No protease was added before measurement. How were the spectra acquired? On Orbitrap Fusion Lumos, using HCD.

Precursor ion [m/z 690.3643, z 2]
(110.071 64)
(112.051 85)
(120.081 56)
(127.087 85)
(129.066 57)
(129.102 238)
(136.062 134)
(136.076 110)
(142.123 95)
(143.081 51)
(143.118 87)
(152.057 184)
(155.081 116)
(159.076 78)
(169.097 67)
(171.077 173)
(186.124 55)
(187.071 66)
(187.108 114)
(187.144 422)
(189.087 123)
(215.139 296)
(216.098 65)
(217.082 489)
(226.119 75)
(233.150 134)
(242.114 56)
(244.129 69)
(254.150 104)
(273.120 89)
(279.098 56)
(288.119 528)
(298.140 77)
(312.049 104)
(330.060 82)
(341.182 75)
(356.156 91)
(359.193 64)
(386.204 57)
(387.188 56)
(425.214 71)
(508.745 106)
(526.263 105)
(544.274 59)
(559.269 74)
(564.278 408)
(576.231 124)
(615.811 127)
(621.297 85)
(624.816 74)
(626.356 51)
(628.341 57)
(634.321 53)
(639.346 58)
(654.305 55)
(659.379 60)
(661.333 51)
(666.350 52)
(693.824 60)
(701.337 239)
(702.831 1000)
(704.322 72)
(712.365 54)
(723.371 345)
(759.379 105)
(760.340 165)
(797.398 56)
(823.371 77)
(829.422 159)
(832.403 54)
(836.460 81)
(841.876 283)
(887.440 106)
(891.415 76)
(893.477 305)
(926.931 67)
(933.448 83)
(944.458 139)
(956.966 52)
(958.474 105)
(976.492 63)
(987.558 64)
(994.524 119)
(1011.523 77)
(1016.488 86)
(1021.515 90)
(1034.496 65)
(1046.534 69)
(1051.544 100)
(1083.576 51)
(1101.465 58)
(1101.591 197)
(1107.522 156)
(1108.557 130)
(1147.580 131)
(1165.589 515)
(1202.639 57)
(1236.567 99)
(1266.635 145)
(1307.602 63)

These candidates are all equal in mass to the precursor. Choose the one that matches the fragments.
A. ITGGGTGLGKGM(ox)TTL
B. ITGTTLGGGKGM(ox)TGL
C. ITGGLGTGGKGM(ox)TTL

A - ITGGGTGLGKGM(ox)TTL. Per candidate, the matched b and y ions number 15 for A, 5 for B and 11 for C.

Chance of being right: 99%
Matched peaks:
a2 187.144
b2 215.139
TGG internal 216.098
y2 233.150
b3-18 254.150
TGGG internal 273.120
b5 386.204
b7-18 526.263
b7 544.274
b14-18^2 615.811
b14^2 624.816
b8-18 639.346
y6 666.350
y7 723.371
y8 836.460
y9 893.477
y10 994.524
b12 1046.534
y11 1051.544
b13-64 1083.576
y13-64 1101.591
b13 1147.580
y13 1165.589
y14-64 1202.639
y14 1266.635